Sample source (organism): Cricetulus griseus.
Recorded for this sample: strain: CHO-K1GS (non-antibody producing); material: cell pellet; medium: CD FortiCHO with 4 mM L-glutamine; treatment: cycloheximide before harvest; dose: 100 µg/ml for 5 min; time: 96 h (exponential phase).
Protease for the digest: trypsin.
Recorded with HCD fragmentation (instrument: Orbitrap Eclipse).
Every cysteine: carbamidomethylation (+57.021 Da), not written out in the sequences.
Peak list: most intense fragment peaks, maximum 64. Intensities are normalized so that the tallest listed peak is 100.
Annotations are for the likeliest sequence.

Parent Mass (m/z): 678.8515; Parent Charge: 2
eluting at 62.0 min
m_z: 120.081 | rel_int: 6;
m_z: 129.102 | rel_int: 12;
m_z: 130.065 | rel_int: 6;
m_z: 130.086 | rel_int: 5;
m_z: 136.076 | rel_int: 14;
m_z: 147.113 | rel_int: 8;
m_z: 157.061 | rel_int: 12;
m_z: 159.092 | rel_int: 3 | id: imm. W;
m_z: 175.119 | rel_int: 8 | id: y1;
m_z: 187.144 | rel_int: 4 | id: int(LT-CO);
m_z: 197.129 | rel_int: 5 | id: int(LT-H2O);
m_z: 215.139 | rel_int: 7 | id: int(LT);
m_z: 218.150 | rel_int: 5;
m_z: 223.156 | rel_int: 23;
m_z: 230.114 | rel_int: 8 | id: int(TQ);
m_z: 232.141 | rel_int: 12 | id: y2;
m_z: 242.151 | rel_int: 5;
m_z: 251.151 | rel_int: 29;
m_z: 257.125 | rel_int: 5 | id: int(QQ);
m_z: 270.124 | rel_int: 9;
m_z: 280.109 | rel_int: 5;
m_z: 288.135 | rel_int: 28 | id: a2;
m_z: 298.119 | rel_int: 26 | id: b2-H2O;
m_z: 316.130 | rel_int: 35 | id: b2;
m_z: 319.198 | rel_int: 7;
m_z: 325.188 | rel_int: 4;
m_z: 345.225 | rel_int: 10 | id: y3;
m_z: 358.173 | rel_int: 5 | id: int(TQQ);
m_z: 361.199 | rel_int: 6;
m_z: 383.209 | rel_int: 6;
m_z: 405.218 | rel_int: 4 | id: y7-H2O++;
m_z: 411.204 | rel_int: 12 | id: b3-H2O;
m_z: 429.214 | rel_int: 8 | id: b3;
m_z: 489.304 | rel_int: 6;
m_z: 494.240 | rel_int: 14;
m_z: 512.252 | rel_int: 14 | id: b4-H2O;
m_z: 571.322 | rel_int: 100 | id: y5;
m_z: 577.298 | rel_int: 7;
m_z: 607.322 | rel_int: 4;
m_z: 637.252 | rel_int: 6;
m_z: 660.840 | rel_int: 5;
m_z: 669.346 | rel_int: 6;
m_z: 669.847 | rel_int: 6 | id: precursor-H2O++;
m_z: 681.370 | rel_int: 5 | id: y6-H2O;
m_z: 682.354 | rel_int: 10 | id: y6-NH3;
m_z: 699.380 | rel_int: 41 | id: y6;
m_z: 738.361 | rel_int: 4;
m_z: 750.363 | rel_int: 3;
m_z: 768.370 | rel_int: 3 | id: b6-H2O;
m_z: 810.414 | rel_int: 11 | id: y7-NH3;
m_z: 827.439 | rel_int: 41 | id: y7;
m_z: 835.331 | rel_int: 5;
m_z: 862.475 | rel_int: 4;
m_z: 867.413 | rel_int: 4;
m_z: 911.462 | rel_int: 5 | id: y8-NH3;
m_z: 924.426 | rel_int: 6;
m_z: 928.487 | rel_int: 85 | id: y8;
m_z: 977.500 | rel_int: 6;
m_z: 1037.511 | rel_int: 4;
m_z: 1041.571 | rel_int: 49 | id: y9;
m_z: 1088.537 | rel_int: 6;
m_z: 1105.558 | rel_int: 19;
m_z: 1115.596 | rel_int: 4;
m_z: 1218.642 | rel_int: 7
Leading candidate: EWLTQQPELGR [0.99]
Modified residues: none | Mass error: +3.7 ppm | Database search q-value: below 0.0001 | Protein's organism: Cricetulus griseus | Residues whose order the peaks leave open: E1-W2, P7-E8
Further peaks fit a co-eluting peptide: HLQDLMEGLTAK [z=2] - y1 147.113, y2 218.150, b2 251.151, y3 319.198, y5 489.304, b4 494.240, b5 607.322, b6 738.361, y8 862.475, b8 924.426, y9 977.500, b9 1037.511, y10 1105.558, y11 1218.642